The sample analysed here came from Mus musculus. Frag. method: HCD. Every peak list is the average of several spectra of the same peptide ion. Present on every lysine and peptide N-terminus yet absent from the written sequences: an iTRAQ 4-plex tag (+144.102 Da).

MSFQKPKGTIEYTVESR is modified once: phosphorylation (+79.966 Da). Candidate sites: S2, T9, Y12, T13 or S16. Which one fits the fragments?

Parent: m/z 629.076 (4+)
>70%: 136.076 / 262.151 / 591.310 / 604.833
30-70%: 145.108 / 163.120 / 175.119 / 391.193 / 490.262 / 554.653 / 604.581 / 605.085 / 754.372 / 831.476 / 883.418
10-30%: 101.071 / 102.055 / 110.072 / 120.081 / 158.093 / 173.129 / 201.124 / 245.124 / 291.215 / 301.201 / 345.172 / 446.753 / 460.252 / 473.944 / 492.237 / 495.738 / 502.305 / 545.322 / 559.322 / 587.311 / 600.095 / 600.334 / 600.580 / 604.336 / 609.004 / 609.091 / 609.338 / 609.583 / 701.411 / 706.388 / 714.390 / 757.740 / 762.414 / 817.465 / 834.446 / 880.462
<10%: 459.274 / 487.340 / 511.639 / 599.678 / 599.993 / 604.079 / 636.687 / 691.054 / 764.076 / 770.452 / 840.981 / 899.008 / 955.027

Fits S2, not T9: b5^2 at 495.738, y15^3 at 691.054 and y12^2 at 762.414. Putting the modification on S2 matches y6 at 754.372, y12^2 at 762.414 and y7 at 883.418; putting it on Y12 does not. Putting the modification on S2 matches y5 at 591.310, y6 at 754.372 and y7 at 883.418; putting it on T13 does not. The peptide is MS[Phospho]FQKPKGTIEYTVESR; the site is S2.

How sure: 99%
Fragment annotation:
* 101.07 = imm(Q)
* 102.06 = imm(E)
* 120.08 = imm(F)
* 136.08 = imm(Y)
* 145.11 = cleaved tag
* 158.09 = y1-NH3
* 173.13 = int(TV-CO)
* 175.12 = y1
* 201.12 = int(TV)
* 245.12 = y2-NH3
* 262.15 = y2
* 345.17 = b2-H3PO4
* 391.19 = y3
* 446.75 = b5-H3PO4^2
* 490.26 = y4
* 492.24 = b3-H3PO4
* 495.74 = b5^2
* 587.31 = b11^3
* 591.31 = y5
* 604.58 = precursor-H3PO4^4
* 604.83 = precursor-H3PO4^4 iso1
* 605.09 = precursor-H3PO4^4 iso2
* 691.05 = y15^3
* 754.37 = y6
* 762.41 = y12^2
* 770.45 = int(PKGTIE)
* 831.48 = b11-H3PO4^2
* 880.46 = b11^2
* 883.42 = y7